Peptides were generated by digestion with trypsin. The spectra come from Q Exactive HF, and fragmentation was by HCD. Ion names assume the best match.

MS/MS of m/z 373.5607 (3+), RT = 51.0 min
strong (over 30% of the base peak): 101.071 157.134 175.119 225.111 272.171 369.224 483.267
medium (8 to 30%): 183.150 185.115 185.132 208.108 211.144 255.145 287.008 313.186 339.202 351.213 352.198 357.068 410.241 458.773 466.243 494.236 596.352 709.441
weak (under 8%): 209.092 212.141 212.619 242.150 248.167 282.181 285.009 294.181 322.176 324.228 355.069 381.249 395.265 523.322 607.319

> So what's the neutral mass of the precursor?
1117.660 Da, i.e. (m/z − 1.00728) × 3.

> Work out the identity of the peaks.
* 101.071 = immonium Q
* 157.134 = a2
* 175.119 = y1
* 183.150 = internal PL-CO
* 185.115 = y3^2
* 185.132 = b2
* 211.144 = internal PL
* 242.150 = internal LQ
* 255.145 = y2-NH3
* 272.171 = y2
* 313.186 = b3
* 324.228 = internal PLL
* 339.202 = internal LQP
* 351.213 = y3-H2O
* 352.198 = y3-NH3
* 369.224 = y3
* 410.241 = b4
* 466.243 = y4-NH3
* 483.267 = y4
* 523.322 = b5
* 596.352 = y5
* 709.441 = y6

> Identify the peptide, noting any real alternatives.
ALQPLLNPPR, 99%

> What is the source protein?
Receptor-like cytoplasmic kinase 1 (CARK1, Q9LUT0), residues 344 to 353; the same sequence is also encoded elsewhere (other genes: 2).

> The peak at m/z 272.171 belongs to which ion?
The identity of the m/z 272.171 peak is y2: the last 2 residues (PR), charge 1+.

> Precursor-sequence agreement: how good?
Error in ppm: -0.5 (calculated m/z 373.5609).

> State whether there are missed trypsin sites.
No site was missed.